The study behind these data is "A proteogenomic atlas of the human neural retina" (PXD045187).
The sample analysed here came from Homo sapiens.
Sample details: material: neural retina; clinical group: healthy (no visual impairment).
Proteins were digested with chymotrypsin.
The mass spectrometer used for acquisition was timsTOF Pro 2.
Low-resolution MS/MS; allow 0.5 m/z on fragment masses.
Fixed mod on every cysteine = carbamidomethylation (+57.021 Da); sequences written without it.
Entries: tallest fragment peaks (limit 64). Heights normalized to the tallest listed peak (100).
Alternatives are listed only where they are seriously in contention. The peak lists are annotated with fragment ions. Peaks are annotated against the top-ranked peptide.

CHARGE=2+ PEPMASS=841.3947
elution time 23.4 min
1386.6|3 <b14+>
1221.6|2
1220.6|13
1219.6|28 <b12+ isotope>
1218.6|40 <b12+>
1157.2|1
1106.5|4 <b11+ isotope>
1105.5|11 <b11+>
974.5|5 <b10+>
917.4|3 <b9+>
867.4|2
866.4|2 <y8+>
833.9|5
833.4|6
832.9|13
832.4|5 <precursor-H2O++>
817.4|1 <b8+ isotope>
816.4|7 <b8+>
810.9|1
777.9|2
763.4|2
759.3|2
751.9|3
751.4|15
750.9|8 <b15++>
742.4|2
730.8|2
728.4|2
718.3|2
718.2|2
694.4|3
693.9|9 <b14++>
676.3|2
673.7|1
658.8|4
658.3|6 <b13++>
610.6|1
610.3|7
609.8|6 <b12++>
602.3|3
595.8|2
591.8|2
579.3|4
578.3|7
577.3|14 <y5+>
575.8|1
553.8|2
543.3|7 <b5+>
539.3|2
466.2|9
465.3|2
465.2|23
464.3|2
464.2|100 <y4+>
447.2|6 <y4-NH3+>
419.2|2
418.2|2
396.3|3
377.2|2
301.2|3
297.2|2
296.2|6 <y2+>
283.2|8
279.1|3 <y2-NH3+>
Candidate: GTVERTGDTGMLPANY
Match probability: 99%
Modifications: none; Chemical formula: C70H112N20O26S; Calculated monoisotopic mass: 1680.7777 Da; Bond coverage: 9 of 15; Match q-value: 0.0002